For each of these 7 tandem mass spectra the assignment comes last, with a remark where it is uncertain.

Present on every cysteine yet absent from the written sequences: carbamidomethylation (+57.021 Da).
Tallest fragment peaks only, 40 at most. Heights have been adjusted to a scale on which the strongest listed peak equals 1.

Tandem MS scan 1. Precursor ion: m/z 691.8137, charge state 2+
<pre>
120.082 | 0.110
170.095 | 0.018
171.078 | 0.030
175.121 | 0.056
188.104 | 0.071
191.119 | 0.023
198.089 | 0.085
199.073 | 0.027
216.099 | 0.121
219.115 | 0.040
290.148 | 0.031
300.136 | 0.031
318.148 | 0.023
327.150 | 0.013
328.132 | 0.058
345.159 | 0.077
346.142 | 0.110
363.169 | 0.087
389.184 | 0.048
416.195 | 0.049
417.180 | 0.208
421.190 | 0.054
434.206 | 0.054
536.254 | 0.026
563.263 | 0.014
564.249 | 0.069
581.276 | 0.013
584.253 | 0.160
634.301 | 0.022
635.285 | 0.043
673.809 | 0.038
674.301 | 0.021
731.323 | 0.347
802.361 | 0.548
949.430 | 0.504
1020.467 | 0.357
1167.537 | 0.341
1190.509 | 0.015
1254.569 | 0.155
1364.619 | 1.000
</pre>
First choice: QSFAFAFYMDR (confidence 99%)
Peak labels: 120.082: imm F, 175.121: y1+, 188.104: a2+, 191.119: internal-FA-CO, 198.089: b2-H2O+, 199.073: b2-NH3+, 216.099: b2+, 219.115: internal-FA, 290.148: y2+, 345.159: b3-H2O+, 346.142: b3-NH3+, 363.169: b3+, 416.195: b4-H2O+, 417.180: b4-NH3+, 421.190: y3+, 434.206: b4+, 563.263: b5-H2O+, 564.249: b5-NH3+, 581.276: b5+, 584.253: y4+, 634.301: b6-H2O+, 635.285: b6-NH3+, 731.323: y5+, 802.361: y6+, 949.430: y7+, 1020.467: y8+, 1167.537: y9+, 1190.509: b10-H2O+, 1254.569: y10+

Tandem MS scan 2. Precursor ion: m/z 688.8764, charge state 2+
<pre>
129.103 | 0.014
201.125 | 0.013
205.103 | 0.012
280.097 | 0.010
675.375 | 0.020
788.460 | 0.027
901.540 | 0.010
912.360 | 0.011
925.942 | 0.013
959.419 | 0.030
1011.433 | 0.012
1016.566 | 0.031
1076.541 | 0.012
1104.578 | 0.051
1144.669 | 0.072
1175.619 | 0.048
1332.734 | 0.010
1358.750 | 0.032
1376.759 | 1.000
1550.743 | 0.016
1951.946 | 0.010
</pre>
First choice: TMKDILGDKVEK (confidence 90%)
Peak labels: 129.103: y1-H2O+, 205.103: a2+, 675.375: y6+, 788.460: y7+, 901.540: y8+, 1016.566: y9+, 1144.669: y10+, 1376.759: precursor+

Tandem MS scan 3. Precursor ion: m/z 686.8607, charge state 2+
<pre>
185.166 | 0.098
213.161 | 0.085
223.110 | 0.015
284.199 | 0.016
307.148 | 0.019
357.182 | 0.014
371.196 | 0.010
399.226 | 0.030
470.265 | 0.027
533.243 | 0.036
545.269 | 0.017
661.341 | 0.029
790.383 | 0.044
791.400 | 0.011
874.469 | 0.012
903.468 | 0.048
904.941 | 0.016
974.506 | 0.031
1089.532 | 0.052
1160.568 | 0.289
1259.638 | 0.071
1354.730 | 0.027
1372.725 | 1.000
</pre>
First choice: IVADAIEKPECK (confidence 99%)
Peak labels: 185.166: a2+, 213.161: b2+, 284.199: b3+, 307.148: y2+, 357.182: internal-VADA, 371.196: internal-ADAI, 399.226: b4+, 470.265: b5+, 533.243: y4+, 545.269: y9++, 661.341: y5+, 790.383: y6+, 903.468: y7+, 974.506: y8+, 1089.532: y9+, 1160.568: y10+, 1259.638: y11+, 1372.725: precursor+

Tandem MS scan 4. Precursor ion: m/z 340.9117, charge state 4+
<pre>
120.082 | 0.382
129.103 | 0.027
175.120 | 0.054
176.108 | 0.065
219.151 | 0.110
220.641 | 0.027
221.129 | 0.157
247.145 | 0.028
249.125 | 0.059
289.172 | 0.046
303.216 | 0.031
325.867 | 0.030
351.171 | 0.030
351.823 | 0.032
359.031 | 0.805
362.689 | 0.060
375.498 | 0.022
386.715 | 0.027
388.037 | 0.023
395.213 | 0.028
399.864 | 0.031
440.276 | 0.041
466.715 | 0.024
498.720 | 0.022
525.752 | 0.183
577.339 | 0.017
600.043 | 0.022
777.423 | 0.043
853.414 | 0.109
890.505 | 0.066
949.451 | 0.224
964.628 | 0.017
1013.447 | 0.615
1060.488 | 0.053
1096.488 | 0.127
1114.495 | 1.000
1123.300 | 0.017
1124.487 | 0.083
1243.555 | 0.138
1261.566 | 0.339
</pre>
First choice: VFTCEM[+15.9949]HHKR (confidence 99%)
Peak labels: 120.082: imm F, 175.120: y1+, 219.151: a2+, 220.641: y3++, 221.129: internal-FT-CO, 247.145: b2+, 249.125: internal-FT, 289.172: y4++, 303.216: y2+, 362.689: y5++, 440.276: y3+, 577.339: y4+, 853.414: y6+, 949.451: y7-CH4SO+, 1013.447: y7+, 1096.488: y8-H2O+, 1114.495: y8+, 1243.555: y9-H2O+, 1261.566: y9+

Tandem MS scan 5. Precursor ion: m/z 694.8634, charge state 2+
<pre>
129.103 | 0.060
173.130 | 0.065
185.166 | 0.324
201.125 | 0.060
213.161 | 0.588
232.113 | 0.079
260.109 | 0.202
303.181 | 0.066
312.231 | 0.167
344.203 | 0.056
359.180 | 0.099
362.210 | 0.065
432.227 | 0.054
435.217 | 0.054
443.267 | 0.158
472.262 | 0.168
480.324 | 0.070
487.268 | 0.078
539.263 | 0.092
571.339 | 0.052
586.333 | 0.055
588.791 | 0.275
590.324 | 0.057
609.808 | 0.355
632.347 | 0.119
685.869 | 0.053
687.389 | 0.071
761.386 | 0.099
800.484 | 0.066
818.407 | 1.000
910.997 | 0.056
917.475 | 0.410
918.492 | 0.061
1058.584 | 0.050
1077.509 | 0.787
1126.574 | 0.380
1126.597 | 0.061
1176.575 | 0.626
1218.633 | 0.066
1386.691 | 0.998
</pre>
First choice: VIVCVGESLEQR (confidence 99%)
Peak labels: 173.130: internal-SL-CO, 185.166: a2+, 201.125: internal-SL, 213.161: b2+, 232.113: internal-VC-CO, 260.109: internal-VC, 303.181: y2+, 312.231: b3+, 359.180: internal-VCV, 432.227: y3+, 472.262: b4+, 539.263: y9++, 571.339: b5+, 588.791: y10++, 632.347: y5+, 685.869: precursor-H2O++, 761.386: y6+, 818.407: y7+, 917.475: y8+, 1077.509: y9+, 1176.575: y10+

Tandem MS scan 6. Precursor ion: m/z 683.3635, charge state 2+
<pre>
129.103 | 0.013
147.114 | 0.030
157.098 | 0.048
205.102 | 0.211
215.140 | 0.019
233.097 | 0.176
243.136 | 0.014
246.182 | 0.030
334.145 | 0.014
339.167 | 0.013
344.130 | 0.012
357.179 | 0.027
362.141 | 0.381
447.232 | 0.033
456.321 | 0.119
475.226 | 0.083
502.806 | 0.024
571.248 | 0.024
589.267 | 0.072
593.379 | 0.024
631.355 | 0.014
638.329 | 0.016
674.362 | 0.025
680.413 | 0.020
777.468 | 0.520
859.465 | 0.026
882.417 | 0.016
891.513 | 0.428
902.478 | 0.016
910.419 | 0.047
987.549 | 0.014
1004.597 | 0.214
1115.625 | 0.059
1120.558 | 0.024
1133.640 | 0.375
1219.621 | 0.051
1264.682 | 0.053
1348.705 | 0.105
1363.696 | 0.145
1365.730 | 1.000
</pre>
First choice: TMEINPSHPIVK (confidence 99%)
Peak labels: 129.103: y1-H2O+, 147.114: y1+, 205.102: a2+, 215.140: internal-EI-CO, 233.097: b2+, 243.136: internal-EI, 246.182: y2+, 334.145: a3+, 339.167: internal-EIN-H2O, 344.130: b3-H2O+, 357.179: internal-EIN, 362.141: b3+, 447.232: a4+, 456.321: y4+, 475.226: b4+, 502.806: y9++, 589.267: b5+, 593.379: y5+, 674.362: precursor-H2O++, 680.413: y6+, 777.468: y7+, 882.417: a8+, 891.513: y8+, 910.419: b8+, 1004.597: y9+, 1115.625: y10-H2O+, 1120.558: b10+, 1133.640: y10+, 1219.621: b11+, 1264.682: y11+, 1365.730: precursor+

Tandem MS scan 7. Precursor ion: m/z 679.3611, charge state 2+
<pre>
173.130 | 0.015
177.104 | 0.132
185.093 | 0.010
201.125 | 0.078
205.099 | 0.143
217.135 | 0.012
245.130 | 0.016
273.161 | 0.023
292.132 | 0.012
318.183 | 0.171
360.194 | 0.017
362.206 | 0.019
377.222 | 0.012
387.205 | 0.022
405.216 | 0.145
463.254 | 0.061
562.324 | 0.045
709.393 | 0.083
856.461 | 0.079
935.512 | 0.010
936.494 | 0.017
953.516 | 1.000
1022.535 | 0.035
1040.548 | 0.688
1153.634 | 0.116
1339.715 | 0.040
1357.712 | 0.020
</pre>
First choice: no reliable match

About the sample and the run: The biological material was derived from Diplonema papillatum. Recorded for this sample: strain: ATCC 50162; material: cells; medium: ocean salt medium with 1% horse serum and 0.04% yeast extract; time: late exponential phase. Protease used: trypsin. Run on LTQ Orbitrap Elite. The software merged each recognised isotope cluster into one peak at charge 1.